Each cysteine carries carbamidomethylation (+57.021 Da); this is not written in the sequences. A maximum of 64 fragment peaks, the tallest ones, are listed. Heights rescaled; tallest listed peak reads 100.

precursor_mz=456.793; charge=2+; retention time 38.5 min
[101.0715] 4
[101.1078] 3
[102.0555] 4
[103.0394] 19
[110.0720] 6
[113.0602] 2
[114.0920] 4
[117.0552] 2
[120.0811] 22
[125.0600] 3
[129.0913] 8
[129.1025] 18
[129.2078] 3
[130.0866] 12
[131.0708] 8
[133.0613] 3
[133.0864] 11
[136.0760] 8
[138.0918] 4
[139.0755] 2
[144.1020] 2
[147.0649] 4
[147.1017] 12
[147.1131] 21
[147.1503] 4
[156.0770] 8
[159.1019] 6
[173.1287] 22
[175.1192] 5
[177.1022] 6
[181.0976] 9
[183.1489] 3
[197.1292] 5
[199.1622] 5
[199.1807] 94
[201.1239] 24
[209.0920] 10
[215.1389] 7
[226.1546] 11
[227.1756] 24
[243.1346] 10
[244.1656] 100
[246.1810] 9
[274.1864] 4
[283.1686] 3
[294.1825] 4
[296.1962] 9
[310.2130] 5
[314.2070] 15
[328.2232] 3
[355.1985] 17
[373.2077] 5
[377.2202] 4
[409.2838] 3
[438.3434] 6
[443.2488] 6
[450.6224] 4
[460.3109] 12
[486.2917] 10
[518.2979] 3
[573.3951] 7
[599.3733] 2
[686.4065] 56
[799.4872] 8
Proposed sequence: LLSILEPK (0.99)
Molecular formula: C43H77N9O12
Monoisotopic mass: 911.5692 Da
Matched intensity: 66%
Backbone bonds with an ion: 7 of 7
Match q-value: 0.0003
Neutral mass: 911.571 Da
Matched peaks:
[101.0715] 4 [n/a]
[101.1078] 3 [immonium K]
[102.0555] 4 [immonium E]
[103.0394] 19 [n/a]
[110.0720] 6 [n/a]
[113.0602] 2 [n/a]
[114.0920] 4 [n/a]
[117.0552] 2 [n/a]
[120.0811] 22 [n/a]
[125.0600] 3 [n/a]
[129.0913] 8 [n/a]
[129.1025] 18 [y1-H2O]
[129.2078] 3 [n/a]
[130.0866] 12 [y1-NH3]
[131.0708] 8 [n/a]
[133.0613] 3 [n/a]
[133.0864] 11 [n/a]
[136.0760] 8 [n/a]
[138.0918] 4 [n/a]
[139.0755] 2 [n/a]
[144.1020] 2 [n/a]
[147.0649] 4 [n/a]
[147.1017] 12 [n/a]
[147.1131] 21 [y1]
[147.1503] 4 [n/a]
[156.0770] 8 [n/a]
[159.1019] 6 [n/a]
[173.1287] 22 [internal-LS-CO]
[175.1192] 5 [n/a]
[177.1022] 6 [n/a]
[181.0976] 9 [n/a]
[183.1489] 3 [n/a]
[197.1292] 5 [n/a]
[199.1622] 5 [n/a]
[199.1807] 94 [a2]
[201.1239] 24 [internal-LS]
[209.0920] 10 [n/a]
[215.1389] 7 [internal-LE-CO]
[226.1546] 11 [y2-H2O]
[227.1756] 24 [b2]
[243.1346] 10 [internal-LE]
[244.1656] 100 [y2]
[246.1810] 9 [n/a]
[274.1864] 4 [n/a]
[283.1686] 3 [n/a]
[294.1825] 4 [n/a]
[296.1962] 9 [b3-H2O]
[310.2130] 5 [n/a]
[314.2070] 15 [b3]
[328.2232] 3 [n/a]
[355.1985] 17 [y3-H2O]
[373.2077] 5 [y3]
[377.2202] 4 [n/a]
[409.2838] 3 [b4-H2O]
[438.3434] 6 [n/a]
[443.2488] 6 [internal-SILE]
[450.6224] 4 [n/a]
[460.3109] 12 [n/a]
[486.2917] 10 [y4]
[518.2979] 3 [n/a]
[573.3951] 7 [n/a]
[599.3733] 2 [y5]
[686.4065] 56 [y6]
[799.4872] 8 [y7]

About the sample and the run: Digestion enzyme: trypsin. Mass spectrometer Q Exactive HF, fragmentation HCD.